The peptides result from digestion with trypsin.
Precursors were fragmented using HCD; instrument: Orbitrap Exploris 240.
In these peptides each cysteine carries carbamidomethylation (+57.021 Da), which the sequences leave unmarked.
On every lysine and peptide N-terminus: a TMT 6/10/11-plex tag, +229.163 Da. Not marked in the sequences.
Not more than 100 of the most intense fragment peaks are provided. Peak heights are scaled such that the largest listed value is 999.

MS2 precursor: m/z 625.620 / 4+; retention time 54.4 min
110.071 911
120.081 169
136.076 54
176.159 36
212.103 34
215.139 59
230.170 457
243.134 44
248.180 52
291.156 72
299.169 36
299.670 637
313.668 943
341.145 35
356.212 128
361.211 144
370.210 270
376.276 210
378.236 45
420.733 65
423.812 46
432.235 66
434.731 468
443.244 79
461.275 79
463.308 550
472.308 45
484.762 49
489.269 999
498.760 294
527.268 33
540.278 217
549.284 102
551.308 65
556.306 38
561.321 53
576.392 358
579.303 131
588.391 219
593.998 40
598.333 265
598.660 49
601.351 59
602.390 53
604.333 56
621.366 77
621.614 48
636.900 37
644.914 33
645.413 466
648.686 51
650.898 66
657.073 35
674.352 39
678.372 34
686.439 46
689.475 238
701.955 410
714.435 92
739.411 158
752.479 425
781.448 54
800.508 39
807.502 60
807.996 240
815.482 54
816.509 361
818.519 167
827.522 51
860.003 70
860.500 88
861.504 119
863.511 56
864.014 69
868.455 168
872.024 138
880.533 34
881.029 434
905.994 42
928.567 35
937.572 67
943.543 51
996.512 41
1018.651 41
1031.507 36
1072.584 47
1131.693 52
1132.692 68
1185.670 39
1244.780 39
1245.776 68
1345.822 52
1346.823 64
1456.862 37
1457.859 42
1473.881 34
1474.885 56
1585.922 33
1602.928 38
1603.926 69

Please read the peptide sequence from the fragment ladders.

The precursor at m/z 625.620 with charge 4+ has a neutral mass of 2498.451 Da.

y-ion ladder, read starting at the C-terminus, from H2O plus a proton (19.018):
y1 376.276: +357.258 = K(+229.16)
y2 463.308: +87.032 = S
y3 576.392: +113.084 = L/I
y4 689.475: +113.083 = L/I
y5 818.519: +129.044 = E
Delta (MH+ - last y): 1680.94 = a gap, not read here

From the N-terminus, the b series, with one proton (1.007) as its origin:
b1 361.211: +360.204 = M with the terminal +229.16
b2 489.269: +128.058 = Q
b4 739.411: +250.142 = a gap (could be H + L/I, in either order)
b5 868.455: +129.044 = E
b6 996.512: +128.057 = Q

b 996.512 plus y 818.519 differs from the neutral mass plus two protons by 685.43 = a gap, not read here

These singly charged ions give only part of the sequence: MQ<gap 250.142>EQ<gap 685.43>ELLSK. L is written for L/I.

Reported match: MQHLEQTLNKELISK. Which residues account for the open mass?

250.142 = HL (calculated 250.143)
685.43 = TLNK[TMT6plex] (calculated 685.433)
Peptide mass: 2498.450 Da (calculated).

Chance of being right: 99%
Assigned peaks:
b2 489.27
b3++ 313.67
immonium H 110.07
y2 463.31
b5++ 434.73
y7++ 645.41
intact tag 230.17
y11++ 881.03
y9++ 752.48
y8++ 701.96
y10++ 816.51
y3 576.39
b6++ 498.76
b4++ 370.21
a3 598.33
y10-NH3++ 808.00
y4 689.48
y6++ 588.39
b7-H2O++ 540.28
y1 376.28
b5 868.46
y5 818.52
b4 739.41
b1 361.21
y11-H2O++ 872.02
b7++ 549.28
internal LNKE 714.44
a2 461.28
precursor-NH3++++ 621.37
y12++ 937.57
y10-H2O++ 807.50
internal NKE 601.35
internal TL 215.14
b11+++ 604.33
b10+++ 561.32
precursor-NH3++++ iso1 621.61
internal TLNK 686.44
internal NK 472.31
internal LE 243.13
b11++ 905.99
b6 996.51
y5-H2O 800.51
y7-NH3++ 636.90
y12-H2O++ 928.57